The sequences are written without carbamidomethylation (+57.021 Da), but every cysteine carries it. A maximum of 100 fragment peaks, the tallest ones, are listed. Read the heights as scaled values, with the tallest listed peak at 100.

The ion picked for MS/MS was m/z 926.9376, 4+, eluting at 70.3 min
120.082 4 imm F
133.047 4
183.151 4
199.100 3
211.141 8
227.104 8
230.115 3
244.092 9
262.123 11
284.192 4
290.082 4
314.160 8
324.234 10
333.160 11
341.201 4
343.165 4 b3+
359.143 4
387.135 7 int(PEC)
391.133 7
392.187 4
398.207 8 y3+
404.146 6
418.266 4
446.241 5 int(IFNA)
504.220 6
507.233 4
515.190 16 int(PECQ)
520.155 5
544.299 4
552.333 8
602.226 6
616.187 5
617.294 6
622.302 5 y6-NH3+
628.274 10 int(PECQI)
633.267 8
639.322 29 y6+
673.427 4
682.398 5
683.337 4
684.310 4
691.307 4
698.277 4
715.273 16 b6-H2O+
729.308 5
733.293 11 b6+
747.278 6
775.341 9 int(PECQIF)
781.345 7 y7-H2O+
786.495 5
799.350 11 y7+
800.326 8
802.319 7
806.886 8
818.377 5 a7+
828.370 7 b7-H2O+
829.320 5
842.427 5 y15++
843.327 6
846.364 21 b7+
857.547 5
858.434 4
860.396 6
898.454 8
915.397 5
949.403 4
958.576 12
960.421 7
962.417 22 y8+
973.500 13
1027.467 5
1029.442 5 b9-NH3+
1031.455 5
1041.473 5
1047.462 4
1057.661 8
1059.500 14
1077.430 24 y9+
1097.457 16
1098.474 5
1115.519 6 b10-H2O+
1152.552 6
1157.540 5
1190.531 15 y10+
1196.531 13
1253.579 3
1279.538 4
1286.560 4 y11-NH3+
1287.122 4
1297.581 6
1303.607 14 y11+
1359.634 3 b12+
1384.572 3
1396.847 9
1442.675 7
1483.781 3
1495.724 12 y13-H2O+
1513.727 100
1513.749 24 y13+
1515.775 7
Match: VNECTEILSSPECQIFNAVPILIDYCPGSHNK
Estimated confidence: 90%
Modified residues: only the fixed ones
Monoisotopic mass: 3703.7321 Da
Precursor mass error: -2.9 ppm
Explained intensity: 36%
Bond coverage: 13 of 31
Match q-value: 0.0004
Measured neutral mass: 3703.721 Da

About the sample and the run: The protein sample was treated with trypsin for digestion.